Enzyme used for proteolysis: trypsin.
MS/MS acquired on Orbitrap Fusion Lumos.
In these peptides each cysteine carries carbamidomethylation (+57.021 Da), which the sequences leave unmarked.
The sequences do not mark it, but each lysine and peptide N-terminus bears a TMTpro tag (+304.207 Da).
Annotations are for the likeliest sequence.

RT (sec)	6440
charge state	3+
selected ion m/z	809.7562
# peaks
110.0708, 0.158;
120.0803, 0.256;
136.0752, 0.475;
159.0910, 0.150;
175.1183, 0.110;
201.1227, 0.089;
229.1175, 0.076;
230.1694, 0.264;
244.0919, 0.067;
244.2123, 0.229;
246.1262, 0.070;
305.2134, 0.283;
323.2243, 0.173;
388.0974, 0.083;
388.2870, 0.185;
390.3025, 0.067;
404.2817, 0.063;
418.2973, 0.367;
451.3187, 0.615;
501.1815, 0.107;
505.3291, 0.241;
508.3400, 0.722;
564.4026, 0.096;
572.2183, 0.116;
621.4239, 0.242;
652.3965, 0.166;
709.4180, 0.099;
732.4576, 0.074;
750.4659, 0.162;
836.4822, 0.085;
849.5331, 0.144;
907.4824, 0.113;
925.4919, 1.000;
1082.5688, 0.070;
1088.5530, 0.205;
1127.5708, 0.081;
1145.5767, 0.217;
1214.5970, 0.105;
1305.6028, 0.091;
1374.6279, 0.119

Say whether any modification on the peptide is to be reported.
None.

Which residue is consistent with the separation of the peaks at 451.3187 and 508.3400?
Gap: 57.0213 | Match: glycine (G) | Residue mass: 57.0215

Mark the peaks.
451.3187 (y1 +K), 508.3400 (y2 +G), 621.4239 (y3 +L), 750.4659 (y4 +E), 849.5331 (y5 +V), 418.2973 (b1 +I), 505.3291 (b2 +S), 652.3965 (b3 +F), 709.4180 (b4 +G), 925.4919 (b6 +TD), 1088.5530 (b7 +Y), 1145.5767 (b8 +G), 1305.6028 (b9 +C), 732.4576 (y4-H2O), 907.4824 (b6-H2O), 1127.5708 (b8-H2O), 390.3025 (a1), 201.1227 (internal-VE-CO), 229.1175 (internal-VE), 120.0803 (imm F), 136.0752 (imm Y), 305.2134 (cleaved tag)

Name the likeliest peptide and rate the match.
#1 ISFGTDYGCCIVELGK, probability 99%

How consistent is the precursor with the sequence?
Since the calculated m/z is 809.7563, the error works out to -0.1 ppm.

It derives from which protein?
Exosome complex component RRP45 (Exosc9, Q9JHI7), residues 37 to 52.